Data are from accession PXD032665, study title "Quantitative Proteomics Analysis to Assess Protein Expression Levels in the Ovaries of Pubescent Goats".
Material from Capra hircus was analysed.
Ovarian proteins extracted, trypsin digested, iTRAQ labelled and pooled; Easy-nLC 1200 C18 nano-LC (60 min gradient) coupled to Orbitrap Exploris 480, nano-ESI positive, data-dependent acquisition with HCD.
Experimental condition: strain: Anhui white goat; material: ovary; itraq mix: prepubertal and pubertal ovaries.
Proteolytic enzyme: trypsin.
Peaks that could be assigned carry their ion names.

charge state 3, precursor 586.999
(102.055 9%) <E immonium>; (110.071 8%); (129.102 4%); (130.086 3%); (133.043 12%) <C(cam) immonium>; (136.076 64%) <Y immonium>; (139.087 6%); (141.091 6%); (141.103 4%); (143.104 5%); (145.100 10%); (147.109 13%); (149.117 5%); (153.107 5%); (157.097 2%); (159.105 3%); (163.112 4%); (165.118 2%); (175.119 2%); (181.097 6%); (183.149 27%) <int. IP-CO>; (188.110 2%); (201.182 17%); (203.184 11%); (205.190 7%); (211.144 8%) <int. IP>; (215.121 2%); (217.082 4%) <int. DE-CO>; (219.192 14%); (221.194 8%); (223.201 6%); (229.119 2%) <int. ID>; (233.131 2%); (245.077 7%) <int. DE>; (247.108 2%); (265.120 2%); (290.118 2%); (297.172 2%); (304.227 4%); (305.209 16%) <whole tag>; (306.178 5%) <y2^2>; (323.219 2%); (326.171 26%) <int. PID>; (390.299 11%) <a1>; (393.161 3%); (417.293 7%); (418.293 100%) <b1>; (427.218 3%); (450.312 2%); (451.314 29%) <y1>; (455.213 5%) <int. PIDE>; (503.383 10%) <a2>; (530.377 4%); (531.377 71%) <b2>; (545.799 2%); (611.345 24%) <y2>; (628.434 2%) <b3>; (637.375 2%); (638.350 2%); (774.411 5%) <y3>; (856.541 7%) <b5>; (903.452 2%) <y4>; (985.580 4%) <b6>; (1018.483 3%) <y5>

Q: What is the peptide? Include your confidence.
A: (+304.21)-LIPIDEYC(+57.02)K(+304.21)
Conf.: 0.99
Alternatives: none